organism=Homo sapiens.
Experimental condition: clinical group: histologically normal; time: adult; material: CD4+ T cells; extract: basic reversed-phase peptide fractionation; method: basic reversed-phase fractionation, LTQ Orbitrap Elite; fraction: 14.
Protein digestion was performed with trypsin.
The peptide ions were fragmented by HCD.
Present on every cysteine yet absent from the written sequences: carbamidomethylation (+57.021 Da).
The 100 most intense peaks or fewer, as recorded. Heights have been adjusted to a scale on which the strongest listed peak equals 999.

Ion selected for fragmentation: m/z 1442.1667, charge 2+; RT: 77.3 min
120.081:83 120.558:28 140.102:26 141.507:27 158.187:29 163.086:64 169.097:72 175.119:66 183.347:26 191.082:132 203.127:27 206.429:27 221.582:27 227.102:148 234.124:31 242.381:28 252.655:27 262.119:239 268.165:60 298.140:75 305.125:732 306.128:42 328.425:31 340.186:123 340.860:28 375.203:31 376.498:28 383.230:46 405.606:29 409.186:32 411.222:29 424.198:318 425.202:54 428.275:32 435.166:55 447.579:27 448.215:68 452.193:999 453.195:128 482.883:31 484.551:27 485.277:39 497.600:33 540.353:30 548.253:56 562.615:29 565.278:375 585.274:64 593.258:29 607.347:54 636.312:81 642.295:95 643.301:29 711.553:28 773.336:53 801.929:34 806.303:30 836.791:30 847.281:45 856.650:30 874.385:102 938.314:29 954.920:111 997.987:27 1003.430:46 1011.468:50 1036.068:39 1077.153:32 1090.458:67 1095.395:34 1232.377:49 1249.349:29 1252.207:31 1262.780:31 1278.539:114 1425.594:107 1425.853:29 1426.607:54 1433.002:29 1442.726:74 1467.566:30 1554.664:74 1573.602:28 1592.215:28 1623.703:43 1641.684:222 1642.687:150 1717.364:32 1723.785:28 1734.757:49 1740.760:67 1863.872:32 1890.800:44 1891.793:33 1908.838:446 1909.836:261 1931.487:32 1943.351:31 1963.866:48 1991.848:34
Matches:
* [Carbamyl]-FNFLAPELPAVSEFSTSETMGHSADR (99%)
PTMs: carbamylation on the N-terminus | Calculated monoisotopic mass: 2882.3181 Da | Precursor error: +0.3 ppm | Cleavages seen: 20 of 25 | Source protein: Trifunctional enzyme subunit beta, mitochondrial (HADHB, P55084) | Location: 204-229 | Neutral mass: 2882.319 Da
Peak identities: 175.119 y1+; 448.215 y4+; 585.274 y5+; 642.295 y6+; 773.336 y7+; 874.385 y8+; 1003.430 y9+; 1090.458 y10+; 1278.539 y12+; 1425.594 y13+; 1554.664 y14+; 1641.684 y15+; 1740.760 y16+; 1908.838 y18+; 954.920 y18++; 1011.468 y19++; 191.082 b1+; 305.125 b2+; 452.193 b3+; 565.278 b4+; 636.312 b5+; 435.166 b3-NH3+; 548.253 b4-NH3+; 1863.872 b17-NH3+; 163.086 a1+; 424.198 a3+; 169.097 int(AP); 227.102 int(PE); 234.124 int(NF-CO); 262.119 int(NF); 268.165 int(PAV); 298.140 int(APE); 340.186 int(PEL); 375.203 int(NFL); 411.222 int(LAPE); 607.347 int(PELPAV); 120.081 imm. F; 306.128 b2+ isotope; 425.202 a3+ isotope; 453.195 b3+ isotope; 643.301 y6+ isotope; 1426.607 y13+ isotope; 1642.687 y15+ isotope; 1909.836 y18+ isotope